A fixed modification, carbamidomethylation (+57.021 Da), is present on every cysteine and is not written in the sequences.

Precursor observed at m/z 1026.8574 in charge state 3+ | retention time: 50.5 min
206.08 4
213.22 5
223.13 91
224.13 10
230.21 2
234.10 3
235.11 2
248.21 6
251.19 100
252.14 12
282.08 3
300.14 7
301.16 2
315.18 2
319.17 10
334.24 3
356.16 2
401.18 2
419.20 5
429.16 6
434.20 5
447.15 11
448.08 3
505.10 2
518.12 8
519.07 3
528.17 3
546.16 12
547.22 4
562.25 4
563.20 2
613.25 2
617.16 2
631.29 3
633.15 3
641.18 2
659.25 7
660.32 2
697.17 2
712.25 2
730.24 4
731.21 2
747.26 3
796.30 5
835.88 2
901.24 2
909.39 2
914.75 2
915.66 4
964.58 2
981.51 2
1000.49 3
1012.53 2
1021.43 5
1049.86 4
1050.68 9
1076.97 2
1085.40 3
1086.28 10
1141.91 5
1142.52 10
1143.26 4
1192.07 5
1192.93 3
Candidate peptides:
1. HLPDSFVIAGNVGTPEAVRELENAGADATK: 98%
Molecular formula: C133H212N38O46
Monoisotopic mass: 3077.5418 Da
Backbone bonds with an ion: 10 of 29
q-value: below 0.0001
Protein: GMP reductase (guaC, O05269)
Taxon: Bacillus subtilis
Measured neutral mass: 3077.550 Da
Stretches of unproven order: H1-L2, P3-V7, A9-N11, V12-T14, P15-E22, N23-A24, G25-A26, T29-K30
Peak assignments: 223.13 = a2 | 248.21 = y2 | 251.19 = b2 | 319.17 = y3 | 434.20 = y4 | 562.25 = y6 | 563.20 = y6 13C | 747.26 = y8 | 796.30 = b7 | 835.88 = y16^2 | 909.39 = b8 | 964.58 = y19^2 | 1142.52 = y23^2

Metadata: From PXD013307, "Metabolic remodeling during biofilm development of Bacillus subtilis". Organism(s): Bacillus subtilis subsp. subtilis NCIB 3610 = ATCC 6051 = DSM 10. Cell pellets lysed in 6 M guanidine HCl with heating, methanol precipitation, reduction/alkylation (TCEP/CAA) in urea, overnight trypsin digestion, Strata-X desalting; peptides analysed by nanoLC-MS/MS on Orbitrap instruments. Recorded for this sample: strain: NCIB 3610; material: pellicle biofilm cells; time: 28 h. Proteins were cut into peptides with trypsin. Tandem mass spectra were obtained by HCD. Fragment m/z values are accurate only to about 0.5.